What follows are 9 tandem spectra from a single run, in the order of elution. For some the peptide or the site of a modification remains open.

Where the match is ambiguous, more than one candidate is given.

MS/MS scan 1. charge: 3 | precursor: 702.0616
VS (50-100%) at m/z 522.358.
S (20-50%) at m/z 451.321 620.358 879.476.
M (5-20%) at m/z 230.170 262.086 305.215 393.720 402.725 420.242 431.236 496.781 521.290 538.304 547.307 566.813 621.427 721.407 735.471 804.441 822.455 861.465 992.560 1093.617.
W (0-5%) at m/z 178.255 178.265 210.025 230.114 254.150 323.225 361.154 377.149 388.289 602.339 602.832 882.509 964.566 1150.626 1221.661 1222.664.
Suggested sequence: (+304.21)-DTVTTGLTGAM(+15.99)NVAK(+304.21) at M+1
Probability correct: 0.99
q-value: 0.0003; Observed mass: 2103.163 Da (M+1 peak)
Labelled peaks: int(TGA) (230.114), int(M(+15.99)N) (262.086), whole tag (305.215), int(M(+15.99)NV) (361.154), int(TGAM(+15.99)) (377.149), b_1 (420.242), y_1 (451.321), b_2 (521.290), y_2 (522.358), y_8-H2O++ (547.307), b_3 (620.358), y_3 (621.427), b_4 (721.407), y_4 (735.471), b_5-H2O (804.441), b_5 (822.455), b_6-H2O (861.465), b_6 (879.476), y_5 (882.509), a_7 (964.566), b_7 (992.560), b_8 (1093.617), b_9 (1150.626), b_10 (1221.661), b_10 isotope (1222.664)

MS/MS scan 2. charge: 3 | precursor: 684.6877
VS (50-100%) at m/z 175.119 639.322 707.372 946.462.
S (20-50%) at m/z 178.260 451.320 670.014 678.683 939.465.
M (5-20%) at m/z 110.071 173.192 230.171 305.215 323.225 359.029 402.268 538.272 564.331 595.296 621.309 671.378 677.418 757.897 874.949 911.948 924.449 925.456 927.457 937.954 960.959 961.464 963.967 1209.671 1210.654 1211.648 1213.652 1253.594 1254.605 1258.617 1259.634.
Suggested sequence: (+304.21)-TTGLVGLAVC(+57.02)DTPHER + a sodium ion in place of a proton (+21.982 Da) (site open)
Probability correct: 0.40
Could also be: none of these, probability 0.60
Observed mass: 2051.041 Da
Labelled peaks: H immonium (110.071), y_1 (175.119), whole tag (305.215), y_4 (538.272), b_3 (564.331), y_5-H2O (621.309), y_5 (639.322), b_4 (677.418), p-H2O+++ (678.683), b_14++ (874.949), b_15++ (939.465)

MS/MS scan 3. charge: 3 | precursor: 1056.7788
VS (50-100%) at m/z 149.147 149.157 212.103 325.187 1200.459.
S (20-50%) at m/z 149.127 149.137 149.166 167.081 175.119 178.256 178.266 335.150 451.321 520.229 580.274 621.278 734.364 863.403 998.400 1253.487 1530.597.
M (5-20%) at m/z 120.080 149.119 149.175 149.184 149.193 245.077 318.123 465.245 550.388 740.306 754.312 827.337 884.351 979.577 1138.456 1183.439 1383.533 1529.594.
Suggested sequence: (+304.21)-C(+57.02)DC(+57.02)SGNSDPNLIFEDC(+57.02)DEITGQC(+57.02)R at M+2
Probability correct: 0.95
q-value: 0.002; Observed mass: 3167.315 Da (M+2 peak)
Labelled peaks: F immonium (120.080), y_1 (175.119), int(PN) (212.103), int(ED) (245.077), y_2-NH3 (318.123), int(PNL) (325.187), y_2 (335.150), b_1 (465.245), y_4 (520.229), b_2 (580.274), y_5 (621.278), y_6 (734.364), b_3 (740.306), b_4 (827.337), y_7 (863.403), b_5 (884.351), b_6 (998.400), y_9 (1138.456), b_8-NH3 (1183.439), b_8 (1200.459), y_10 (1253.487), y_12 (1529.594), y_12 isotope (1530.597)

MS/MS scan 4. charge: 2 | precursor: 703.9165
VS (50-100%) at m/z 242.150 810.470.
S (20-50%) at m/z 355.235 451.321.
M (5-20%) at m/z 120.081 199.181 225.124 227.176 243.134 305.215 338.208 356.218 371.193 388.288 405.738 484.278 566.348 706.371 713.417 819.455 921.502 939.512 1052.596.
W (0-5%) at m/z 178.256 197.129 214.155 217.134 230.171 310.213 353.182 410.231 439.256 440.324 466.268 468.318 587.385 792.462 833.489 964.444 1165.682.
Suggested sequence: LQLLEPFDK(+304.21)
Probability correct: 0.99
Precursor mass error: +3.0 ppm; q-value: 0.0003; Observed mass: 1405.818 Da
Labelled peaks: F immonium (120.081), int(LL-CO) (199.181), a_2 (214.155), b_2-NH3 (225.124), int(LL) (227.176), b_2 (242.150), int(LE) (243.134), whole tag (305.215), b_3-NH3 (338.208), b_3 (355.235), int(LLE) (356.218), y_4++ (405.738), a_4 (440.324), y_1 (451.321), b_4 (468.318), int(QLLE) (484.278), y_2 (566.348), y_3 (713.417), y_4-H2O (792.462), y_4 (810.470), y_5-H2O (921.502), y_5 (939.512), y_6 (1052.596), y_7 (1165.682)

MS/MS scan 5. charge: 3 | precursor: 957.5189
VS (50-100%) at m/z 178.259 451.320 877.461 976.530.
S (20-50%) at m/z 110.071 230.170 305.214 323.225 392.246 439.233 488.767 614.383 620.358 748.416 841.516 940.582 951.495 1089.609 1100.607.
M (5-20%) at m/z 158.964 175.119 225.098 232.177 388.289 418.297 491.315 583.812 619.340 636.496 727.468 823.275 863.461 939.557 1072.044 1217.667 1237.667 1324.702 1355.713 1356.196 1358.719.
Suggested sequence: (+304.21)-SVEQEVIQSQLSHC(+57.02)VNLYK(+304.21) at M+1
Probability correct: 0.99
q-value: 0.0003; Observed mass: 2869.535 Da (M+1 peak)
Labelled peaks: H immonium (110.071), int(SH) (225.098), whole tag (305.214), b_1 (392.246), y_1 (451.320), b_2 (491.315), y_2 (614.383), y_7++ (619.340), b_3 (620.358), y_3 (727.468), b_4 (748.416), y_4 (841.516), b_5 (877.461), y_5 (940.582), b_6 (976.530), b_16++ (1072.044), b_7 (1089.609), y_6 (1100.607), b_8 (1217.667), y_7 (1237.667), y_8 (1324.702)

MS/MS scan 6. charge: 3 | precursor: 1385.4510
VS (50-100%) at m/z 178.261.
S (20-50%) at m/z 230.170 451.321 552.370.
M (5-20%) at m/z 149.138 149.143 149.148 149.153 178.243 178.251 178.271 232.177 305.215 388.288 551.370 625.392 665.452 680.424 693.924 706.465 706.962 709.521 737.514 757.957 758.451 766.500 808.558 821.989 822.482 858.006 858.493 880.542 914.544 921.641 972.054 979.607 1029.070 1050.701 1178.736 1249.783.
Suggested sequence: (+304.21)-K(+304.21)ALQEAHQQALDDLQAEEDK(+304.21)VNTLTK(+304.21) at M+1
Probability correct: 0.90
Could also be: (+304.21)-K(+304.21)ALQEAHQQ(+0.98)ALDDLQAEEDK(+304.21)VNTLTK(+304.21), probability 0.05
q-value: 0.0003; Observed mass: 4153.331 Da (M+1 peak)
Labelled peaks under the best match: whole tag (305.215), y_1 (451.321), y_2 (552.370), b_6++ (625.392), y_3 (665.452), b_7++ (693.924), y_7++ (706.465), y_7++ isotope (706.962), a_1 (709.521), b_1 (737.514), b_8++ (757.957), y_4 (766.500), b_2 (808.558), b_9++ (821.989), y_5 (880.542), b_3 (921.641), y_6 (979.607), b_13++ (1029.070), b_5 (1178.736), b_6 (1249.783)

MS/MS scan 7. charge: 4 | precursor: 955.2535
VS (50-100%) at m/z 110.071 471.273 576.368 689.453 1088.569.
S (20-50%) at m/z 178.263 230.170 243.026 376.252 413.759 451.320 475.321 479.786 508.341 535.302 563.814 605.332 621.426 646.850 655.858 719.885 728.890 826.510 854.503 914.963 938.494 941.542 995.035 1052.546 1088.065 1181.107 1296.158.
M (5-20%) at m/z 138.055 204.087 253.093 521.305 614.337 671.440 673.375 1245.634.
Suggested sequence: (+304.21)-AVTLHDQGTTQWADLSSQFYLREEDIGK(+304.21) at M+1
Probability correct: 0.99
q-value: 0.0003; Observed mass: 3816.985 Da (M+1 peak)
Labelled peaks: H immonium (110.071), int(HD) (253.093), b_1 (376.252), b_5++ (413.759), y_1 (451.320), b_6++ (471.273), b_2 (475.321), y_2 (508.341), b_7++ (535.302), b_8++ (563.814), b_3 (576.368), b_9-H2O++ (605.332), b_9++ (614.337), y_3 (621.426), b_10-H2O++ (655.858), b_4-H2O (671.440), b_4 (689.453), b_11-H2O++ (719.885), b_11++ (728.890), b_5 (826.510), b_14++ (914.963), y_13++ (938.494), b_6 (941.542), y_14++ (995.035), y_15++ (1052.546), y_16++ (1088.065), y_16++ isotope (1088.569), y_17++ (1181.107)

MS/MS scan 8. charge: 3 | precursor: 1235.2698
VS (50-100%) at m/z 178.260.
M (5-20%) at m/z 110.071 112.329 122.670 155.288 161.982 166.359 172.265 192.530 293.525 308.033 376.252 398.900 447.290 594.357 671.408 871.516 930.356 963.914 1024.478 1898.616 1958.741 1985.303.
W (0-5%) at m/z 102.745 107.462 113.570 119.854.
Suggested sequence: (+304.21)-AAFFVTLDEDSHC(+57.02)YNPDDETSLSLYGK(+304.21) at M+1
Probability correct: 0.60
Could also be: none of these, probability 0.40
Observed mass: 3702.788 Da (M+1 peak)
Labelled peaks: H immonium (110.071), b_1 (376.252), b_2 (447.290), b_3 (594.357), y_3 (671.408), y_5 (871.516), y_15-H2O++ (1024.478)

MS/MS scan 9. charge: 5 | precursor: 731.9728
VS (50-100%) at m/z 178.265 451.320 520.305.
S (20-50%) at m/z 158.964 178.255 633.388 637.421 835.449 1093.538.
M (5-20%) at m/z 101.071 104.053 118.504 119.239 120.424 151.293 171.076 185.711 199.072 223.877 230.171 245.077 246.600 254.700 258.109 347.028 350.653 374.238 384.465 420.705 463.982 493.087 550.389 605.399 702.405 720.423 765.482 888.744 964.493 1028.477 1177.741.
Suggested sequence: (+304.21)-TNISDEESEQATEMLVHNAQNLMQSVK(+304.21) at M+1
Probability correct: 0.85
Could also be: none of these, probability 0.15
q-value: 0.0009; Observed mass: 3654.828 Da (M+1 peak)
Labelled peaks: Q immonium (101.071), M immonium (104.053), int(DE) (245.077), int(EQ) (258.109), y_4-H2O++ (374.238), y_1 (451.320), b_2 (520.305), y_2 (550.389), a_3 (605.399), b_3 (633.388), y_3 (637.421), b_4-H2O (702.405), b_4 (720.423), y_4 (765.482), b_5 (835.449), b_6 (964.493), b_7 (1093.538)

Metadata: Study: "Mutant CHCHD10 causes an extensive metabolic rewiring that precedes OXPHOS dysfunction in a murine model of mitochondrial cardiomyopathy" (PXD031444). The sample was prepared from Mus musculus. Sample details: material: heart. Digestion was done with trypsin. These are HCD spectra acquired on Orbitrap Fusion Lumos.